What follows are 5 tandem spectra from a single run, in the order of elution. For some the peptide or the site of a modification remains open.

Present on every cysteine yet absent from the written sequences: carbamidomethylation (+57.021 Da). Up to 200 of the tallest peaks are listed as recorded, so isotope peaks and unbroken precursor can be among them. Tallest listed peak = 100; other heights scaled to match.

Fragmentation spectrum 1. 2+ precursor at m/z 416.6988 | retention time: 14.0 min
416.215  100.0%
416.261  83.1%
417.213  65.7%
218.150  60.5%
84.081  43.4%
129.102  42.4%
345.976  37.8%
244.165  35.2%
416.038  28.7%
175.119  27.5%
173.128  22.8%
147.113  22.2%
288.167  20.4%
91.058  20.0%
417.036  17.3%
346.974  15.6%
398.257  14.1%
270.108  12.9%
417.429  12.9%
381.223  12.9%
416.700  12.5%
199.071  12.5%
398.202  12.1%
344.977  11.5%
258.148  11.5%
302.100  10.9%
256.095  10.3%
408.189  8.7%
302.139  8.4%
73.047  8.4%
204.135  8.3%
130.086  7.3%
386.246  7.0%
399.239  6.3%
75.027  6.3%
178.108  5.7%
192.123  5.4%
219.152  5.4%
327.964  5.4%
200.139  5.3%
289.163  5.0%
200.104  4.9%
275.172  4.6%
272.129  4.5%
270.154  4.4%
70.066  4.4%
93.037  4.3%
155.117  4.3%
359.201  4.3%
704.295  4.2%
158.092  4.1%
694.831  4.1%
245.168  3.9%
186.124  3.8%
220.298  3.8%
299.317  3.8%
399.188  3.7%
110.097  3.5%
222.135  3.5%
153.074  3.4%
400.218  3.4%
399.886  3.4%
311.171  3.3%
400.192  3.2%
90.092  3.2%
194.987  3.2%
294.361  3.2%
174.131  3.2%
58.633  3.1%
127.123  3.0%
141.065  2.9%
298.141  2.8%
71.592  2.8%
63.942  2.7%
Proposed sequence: KGDDQNR
Confidence in the match: 90%
PTMs: none
Monoisotopic mass: 831.3835 Da
Protein's organism: Mus musculus
Neutral mass: 831.383 Da
Fragment ions:
84.08	immonium K-NH3
158.09	y1-NH3
175.12	y1
186.12	b2
289.16	y2
408.19	prec-NH3 2+
416.70	prec 2+
704.30	y6

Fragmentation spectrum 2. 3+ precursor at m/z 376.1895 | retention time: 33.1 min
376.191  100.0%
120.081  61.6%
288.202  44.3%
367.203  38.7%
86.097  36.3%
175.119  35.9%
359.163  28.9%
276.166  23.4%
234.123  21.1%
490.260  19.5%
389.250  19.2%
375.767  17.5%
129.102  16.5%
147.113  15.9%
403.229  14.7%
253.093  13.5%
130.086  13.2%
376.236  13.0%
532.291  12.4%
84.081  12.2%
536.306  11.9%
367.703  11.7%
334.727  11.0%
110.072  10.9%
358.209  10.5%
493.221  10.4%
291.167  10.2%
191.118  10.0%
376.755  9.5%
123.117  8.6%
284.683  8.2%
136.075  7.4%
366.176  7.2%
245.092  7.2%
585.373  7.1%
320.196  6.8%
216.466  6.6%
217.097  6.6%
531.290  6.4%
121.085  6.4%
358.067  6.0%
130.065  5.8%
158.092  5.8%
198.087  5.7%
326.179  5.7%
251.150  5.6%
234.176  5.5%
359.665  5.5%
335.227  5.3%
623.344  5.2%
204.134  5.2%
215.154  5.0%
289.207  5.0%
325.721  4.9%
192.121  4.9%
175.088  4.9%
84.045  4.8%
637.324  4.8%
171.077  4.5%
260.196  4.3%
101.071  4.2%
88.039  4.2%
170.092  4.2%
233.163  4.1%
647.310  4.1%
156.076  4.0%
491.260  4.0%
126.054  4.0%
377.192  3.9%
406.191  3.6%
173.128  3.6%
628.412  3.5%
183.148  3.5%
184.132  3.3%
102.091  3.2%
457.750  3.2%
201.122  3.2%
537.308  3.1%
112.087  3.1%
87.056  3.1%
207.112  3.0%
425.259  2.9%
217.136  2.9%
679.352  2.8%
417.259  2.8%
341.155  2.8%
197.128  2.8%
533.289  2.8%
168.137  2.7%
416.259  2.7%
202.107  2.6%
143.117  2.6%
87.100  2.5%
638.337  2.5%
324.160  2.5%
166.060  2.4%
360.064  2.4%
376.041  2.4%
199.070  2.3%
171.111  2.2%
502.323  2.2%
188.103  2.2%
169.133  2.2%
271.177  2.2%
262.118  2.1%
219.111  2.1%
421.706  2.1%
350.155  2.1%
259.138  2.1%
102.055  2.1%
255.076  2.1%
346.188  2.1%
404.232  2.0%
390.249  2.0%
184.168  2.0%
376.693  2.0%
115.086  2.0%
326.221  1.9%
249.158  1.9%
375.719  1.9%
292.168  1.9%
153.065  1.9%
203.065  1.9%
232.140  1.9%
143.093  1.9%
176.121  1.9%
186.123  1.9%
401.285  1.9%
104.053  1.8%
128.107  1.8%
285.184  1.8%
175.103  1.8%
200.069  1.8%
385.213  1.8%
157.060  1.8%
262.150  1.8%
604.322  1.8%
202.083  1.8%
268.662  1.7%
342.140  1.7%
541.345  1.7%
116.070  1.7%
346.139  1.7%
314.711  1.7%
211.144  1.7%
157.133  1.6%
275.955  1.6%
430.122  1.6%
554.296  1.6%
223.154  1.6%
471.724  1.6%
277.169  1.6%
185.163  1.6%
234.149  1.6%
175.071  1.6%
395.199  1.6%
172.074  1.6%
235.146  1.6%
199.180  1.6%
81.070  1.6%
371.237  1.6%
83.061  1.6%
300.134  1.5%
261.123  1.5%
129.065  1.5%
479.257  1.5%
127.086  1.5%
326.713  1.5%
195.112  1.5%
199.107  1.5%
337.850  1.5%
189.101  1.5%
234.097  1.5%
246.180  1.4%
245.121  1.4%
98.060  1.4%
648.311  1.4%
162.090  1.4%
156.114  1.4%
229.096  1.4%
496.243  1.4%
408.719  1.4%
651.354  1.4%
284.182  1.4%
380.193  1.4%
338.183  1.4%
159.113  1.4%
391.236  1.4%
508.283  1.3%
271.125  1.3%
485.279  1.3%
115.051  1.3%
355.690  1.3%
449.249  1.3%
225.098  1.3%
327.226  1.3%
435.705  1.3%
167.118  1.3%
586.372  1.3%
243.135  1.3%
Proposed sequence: TVYEGPFASR
Confidence in the match: 45%
Neutral mass: 1125.547 Da
Fragment ions:
84.05	immonium E-H2O
102.06	immonium E
112.09	immonium R-NH3
120.08	immonium F
121.09	immonium F isotope
136.08	immonium Y
158.09	y1-NH3
173.13	a2
175.12	y1
176.12	y1 isotope
201.12	b2
245.12	y2-NH3
262.15	y2
376.19	prec 3+
493.22	b4
647.31	b6
648.31	b6 isotope

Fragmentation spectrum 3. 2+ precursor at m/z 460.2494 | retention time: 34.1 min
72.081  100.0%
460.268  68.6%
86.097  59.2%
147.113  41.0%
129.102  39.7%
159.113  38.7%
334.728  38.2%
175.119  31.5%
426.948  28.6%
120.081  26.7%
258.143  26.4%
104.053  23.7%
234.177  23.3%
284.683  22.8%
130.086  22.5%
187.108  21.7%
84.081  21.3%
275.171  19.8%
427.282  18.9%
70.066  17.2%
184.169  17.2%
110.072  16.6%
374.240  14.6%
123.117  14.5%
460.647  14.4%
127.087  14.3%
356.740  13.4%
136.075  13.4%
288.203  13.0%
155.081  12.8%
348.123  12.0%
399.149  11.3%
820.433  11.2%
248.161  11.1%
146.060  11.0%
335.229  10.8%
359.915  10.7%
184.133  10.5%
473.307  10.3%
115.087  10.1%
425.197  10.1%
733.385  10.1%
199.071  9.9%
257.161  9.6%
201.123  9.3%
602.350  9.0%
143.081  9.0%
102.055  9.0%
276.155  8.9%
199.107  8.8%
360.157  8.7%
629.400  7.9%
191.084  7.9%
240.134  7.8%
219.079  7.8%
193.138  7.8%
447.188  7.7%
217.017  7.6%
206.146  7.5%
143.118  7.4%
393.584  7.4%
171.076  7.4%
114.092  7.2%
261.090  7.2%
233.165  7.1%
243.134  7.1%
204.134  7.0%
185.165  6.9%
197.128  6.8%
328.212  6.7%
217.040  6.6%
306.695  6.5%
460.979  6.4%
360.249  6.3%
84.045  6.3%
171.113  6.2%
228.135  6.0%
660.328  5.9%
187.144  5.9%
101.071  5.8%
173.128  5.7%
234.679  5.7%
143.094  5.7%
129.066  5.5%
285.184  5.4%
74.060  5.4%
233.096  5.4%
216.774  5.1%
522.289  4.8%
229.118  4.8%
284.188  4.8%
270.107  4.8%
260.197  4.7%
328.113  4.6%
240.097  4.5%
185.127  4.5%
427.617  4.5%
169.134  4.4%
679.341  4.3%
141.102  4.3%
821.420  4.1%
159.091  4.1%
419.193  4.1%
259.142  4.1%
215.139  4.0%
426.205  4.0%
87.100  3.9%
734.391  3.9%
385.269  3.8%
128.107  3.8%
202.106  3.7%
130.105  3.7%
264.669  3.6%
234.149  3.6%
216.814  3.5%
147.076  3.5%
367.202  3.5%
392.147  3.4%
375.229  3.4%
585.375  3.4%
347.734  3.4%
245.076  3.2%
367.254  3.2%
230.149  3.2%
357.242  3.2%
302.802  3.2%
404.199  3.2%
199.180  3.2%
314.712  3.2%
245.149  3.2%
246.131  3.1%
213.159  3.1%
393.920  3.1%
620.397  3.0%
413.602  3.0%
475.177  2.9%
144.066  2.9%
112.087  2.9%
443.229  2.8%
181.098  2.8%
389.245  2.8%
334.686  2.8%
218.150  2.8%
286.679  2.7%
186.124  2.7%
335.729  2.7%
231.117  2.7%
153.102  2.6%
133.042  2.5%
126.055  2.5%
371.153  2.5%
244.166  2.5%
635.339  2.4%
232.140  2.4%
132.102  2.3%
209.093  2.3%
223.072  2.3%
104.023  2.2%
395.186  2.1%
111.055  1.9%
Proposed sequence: VSMEVVQK
Confidence in the match: 99%
PTMs: none
Monoisotopic mass: 918.4845 Da
Protein's organism: Mus musculus
Neutral mass: 918.484 Da
Fragment ions:
72.08	immonium V
84.05	immonium E-H2O
84.08	immonium K-NH3
101.07	immonium Q
102.06	immonium E
104.05	immonium M
129.10	y1-H2O
130.09	y1-NH3
130.11	y1-H2O isotope
147.11	y1
159.11	a2
187.11	b2
257.16	y2-H2O
258.14	y2-NH3
275.17	y2
348.12	internal-SME
360.16	internal-MEV
367.20	y6 2+
374.24	y3
419.19	a4
447.19	b4
473.31	y4
602.35	y5
733.39	y6
734.39	y6 isotope
820.43	y7

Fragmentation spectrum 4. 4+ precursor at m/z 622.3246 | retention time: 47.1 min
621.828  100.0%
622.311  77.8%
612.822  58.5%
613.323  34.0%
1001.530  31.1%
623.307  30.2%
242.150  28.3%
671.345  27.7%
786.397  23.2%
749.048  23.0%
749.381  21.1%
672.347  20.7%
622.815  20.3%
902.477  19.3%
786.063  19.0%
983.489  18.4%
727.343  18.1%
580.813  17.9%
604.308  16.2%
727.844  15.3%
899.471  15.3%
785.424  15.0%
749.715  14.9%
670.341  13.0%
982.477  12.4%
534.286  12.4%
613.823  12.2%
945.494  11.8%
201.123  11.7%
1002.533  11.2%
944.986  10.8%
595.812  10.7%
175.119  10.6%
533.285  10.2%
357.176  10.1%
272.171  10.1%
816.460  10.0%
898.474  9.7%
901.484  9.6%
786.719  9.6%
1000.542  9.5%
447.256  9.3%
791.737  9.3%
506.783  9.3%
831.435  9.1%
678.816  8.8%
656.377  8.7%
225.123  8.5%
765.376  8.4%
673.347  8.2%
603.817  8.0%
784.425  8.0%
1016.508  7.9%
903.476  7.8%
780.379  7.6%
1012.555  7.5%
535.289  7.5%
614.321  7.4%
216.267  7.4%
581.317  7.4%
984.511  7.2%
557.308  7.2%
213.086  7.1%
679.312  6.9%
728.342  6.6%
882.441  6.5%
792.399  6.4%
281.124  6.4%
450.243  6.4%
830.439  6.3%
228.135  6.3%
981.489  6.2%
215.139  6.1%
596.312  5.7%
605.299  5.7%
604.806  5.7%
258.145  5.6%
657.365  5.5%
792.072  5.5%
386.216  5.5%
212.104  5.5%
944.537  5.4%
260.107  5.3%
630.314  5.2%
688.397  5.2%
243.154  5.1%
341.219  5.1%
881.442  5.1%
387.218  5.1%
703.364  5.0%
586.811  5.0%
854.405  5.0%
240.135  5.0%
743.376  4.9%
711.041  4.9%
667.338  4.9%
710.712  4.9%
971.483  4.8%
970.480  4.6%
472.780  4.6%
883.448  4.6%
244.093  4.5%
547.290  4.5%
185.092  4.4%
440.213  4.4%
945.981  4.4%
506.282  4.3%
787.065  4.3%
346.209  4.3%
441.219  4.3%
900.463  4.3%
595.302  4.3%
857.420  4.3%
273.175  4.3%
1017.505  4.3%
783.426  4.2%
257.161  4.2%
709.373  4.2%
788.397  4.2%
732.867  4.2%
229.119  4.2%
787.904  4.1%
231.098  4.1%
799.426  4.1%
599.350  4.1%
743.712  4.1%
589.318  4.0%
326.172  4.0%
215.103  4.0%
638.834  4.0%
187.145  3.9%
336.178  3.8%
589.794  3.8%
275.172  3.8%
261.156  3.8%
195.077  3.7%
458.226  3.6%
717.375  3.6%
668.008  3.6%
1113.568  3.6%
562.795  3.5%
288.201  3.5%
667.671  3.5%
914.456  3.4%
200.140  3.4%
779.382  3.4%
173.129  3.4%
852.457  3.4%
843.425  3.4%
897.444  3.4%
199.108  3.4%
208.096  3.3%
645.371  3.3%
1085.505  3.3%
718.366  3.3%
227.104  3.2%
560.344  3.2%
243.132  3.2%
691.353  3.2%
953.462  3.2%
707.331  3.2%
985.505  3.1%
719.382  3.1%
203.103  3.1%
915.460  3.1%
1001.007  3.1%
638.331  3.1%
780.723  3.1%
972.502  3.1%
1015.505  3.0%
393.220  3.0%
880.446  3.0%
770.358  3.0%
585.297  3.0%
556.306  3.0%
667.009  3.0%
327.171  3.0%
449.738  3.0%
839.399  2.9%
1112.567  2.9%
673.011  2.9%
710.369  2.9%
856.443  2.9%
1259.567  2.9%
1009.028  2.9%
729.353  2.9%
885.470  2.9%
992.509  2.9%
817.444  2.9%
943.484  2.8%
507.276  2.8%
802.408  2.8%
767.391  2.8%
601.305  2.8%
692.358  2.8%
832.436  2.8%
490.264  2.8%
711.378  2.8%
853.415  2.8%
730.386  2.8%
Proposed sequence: LQDLQGEKDALDSEKQQITAQK
Confidence in the match: 99%
PTMs: none
Monoisotopic mass: 2485.2660 Da
Protein's organism: Mus musculus
Neutral mass: 2485.269 Da
Fragment ions:
225.12	b2-NH3
242.15	b2
243.15	b2 isotope
257.16	y2-H2O
258.15	y2-NH3
275.17	y2
346.21	y3
357.18	b3
447.26	y4
472.78	y8 2+
560.34	y5
580.81	y10 2+
581.32	y10 2+ isotope
630.31	y17 3+
638.33	y11 2+
638.83	y11 2+ isotope
673.01	y18 3+
688.40	y6
710.71	y19 3+
711.04	y19 3+ isotope
711.38	y19 3+ 2nd isotope
730.39	y13 2+
749.05	y20 3+
749.38	y20 3+ isotope
749.72	y20 3+ 2nd isotope
779.38	y14-NH3 2+
780.72	b21 3+
787.90	y14 2+
791.74	y21 3+
792.07	y21 3+ isotope
799.43	y7-NH3
816.46	y7
843.43	y15-NH3 2+
944.54	y8
944.99	y17 2+
945.49	y17 2+ isotope
1009.03	y18 2+
Likely also present: ETLNLHFNPR, charge 2, m/z 620.83; its peaks: y1 175.12, b2 231.10, y2 272.17, y3 386.22, b4 458.23, y4 533.29, y5 670.34, y6 783.43

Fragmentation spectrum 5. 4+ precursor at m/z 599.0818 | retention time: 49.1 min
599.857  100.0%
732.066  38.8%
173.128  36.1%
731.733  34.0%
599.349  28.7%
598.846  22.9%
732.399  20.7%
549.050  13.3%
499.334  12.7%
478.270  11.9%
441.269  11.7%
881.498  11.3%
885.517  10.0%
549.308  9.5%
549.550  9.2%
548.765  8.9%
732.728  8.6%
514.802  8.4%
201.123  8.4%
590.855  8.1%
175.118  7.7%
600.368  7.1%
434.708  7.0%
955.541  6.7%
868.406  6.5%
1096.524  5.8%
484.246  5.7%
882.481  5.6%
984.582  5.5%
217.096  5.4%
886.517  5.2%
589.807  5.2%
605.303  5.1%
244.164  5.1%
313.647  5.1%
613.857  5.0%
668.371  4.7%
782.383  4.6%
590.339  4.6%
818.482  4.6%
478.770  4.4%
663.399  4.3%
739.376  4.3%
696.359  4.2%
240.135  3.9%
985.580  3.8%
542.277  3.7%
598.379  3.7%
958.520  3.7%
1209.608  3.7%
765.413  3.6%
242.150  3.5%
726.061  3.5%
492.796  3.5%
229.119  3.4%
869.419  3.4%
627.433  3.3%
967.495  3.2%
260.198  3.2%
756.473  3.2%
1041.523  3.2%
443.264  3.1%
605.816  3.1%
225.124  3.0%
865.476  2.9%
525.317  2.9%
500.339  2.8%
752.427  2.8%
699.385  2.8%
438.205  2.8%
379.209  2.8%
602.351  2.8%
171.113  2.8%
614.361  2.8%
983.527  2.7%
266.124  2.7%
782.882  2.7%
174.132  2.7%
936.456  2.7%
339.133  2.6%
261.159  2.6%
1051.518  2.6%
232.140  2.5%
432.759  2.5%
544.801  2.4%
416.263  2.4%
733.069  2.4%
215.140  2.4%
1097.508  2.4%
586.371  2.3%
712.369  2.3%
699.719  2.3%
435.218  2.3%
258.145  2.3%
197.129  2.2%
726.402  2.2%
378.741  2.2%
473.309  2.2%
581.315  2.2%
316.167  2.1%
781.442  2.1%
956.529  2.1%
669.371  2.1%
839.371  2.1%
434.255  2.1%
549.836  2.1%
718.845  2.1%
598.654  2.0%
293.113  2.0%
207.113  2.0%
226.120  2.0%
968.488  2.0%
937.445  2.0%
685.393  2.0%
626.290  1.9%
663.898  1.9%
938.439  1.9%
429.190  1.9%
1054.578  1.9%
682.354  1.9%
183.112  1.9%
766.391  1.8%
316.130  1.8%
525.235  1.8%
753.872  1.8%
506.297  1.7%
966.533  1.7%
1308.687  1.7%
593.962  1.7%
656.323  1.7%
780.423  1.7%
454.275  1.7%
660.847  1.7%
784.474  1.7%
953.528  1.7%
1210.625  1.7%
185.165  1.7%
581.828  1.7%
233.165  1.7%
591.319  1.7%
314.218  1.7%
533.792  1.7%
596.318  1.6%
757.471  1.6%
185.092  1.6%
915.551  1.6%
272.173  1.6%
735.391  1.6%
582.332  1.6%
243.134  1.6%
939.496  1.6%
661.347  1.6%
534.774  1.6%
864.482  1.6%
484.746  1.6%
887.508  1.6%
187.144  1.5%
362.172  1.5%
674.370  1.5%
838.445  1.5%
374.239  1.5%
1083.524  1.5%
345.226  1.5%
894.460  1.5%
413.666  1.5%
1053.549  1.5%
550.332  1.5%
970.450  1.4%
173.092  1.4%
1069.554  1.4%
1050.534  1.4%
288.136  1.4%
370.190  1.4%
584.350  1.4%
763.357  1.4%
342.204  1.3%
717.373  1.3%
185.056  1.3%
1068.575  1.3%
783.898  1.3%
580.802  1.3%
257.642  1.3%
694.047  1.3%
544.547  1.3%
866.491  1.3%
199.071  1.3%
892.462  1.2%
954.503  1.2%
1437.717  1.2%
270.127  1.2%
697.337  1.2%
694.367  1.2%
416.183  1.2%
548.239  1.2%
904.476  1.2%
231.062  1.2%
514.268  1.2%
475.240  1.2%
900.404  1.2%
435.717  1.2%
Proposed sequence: SLPQREDLEVELVEEKPVKR
Confidence in the match: 99%
PTMs: none
Monoisotopic mass: 2392.2962 Da
Protein's organism: Mus musculus
Neutral mass: 2392.298 Da
Fragment ions:
173.13	a2
174.13	a2 isotope
175.12	y1
183.11	b2-H2O
201.12	b2
314.22	y5 2+
342.20	internal-LEV
378.74	y6 2+
434.26	y7-H2O 2+
441.27	internal-VELV
443.26	y7 2+
492.80	y8 2+
499.33	y4
500.34	y4 isotope
534.77	b9 2+
549.05	y18 4+
613.86	y10 2+
614.36	y10 2+ isotope
626.29	internal-PQRED
627.43	y5
663.40	y11 2+
663.90	y11 2+ isotope
696.36	b12-H2O 2+
699.39	y17 3+
699.72	y17 3+ isotope
731.73	y18 3+
732.07	y18 3+ isotope
732.40	y18 3+ 2nd isotope
732.73	y18 3+ 3rd isotope
739.38	internal-PQREDL
756.47	y6
757.47	y6 isotope
885.52	y7
886.52	y7 isotope
939.50	b8
984.58	y8
985.58	y8 isotope
1050.53	b9-H2O
1051.52	b9-NH3

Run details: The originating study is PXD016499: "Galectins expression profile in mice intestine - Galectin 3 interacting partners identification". The sample is from Mus musculus. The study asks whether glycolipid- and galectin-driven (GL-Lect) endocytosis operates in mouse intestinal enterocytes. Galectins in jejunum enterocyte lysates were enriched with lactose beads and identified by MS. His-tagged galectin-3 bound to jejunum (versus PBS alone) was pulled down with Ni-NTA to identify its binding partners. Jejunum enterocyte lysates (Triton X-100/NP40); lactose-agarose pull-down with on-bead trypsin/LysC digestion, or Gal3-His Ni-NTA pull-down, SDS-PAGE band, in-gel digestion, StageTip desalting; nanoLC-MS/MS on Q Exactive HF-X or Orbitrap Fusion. The sample: strain: C57BL/6; material: jejunum enterocytes. The protein sample was treated with trypsin for digestion. Which fragmentation method? HCD.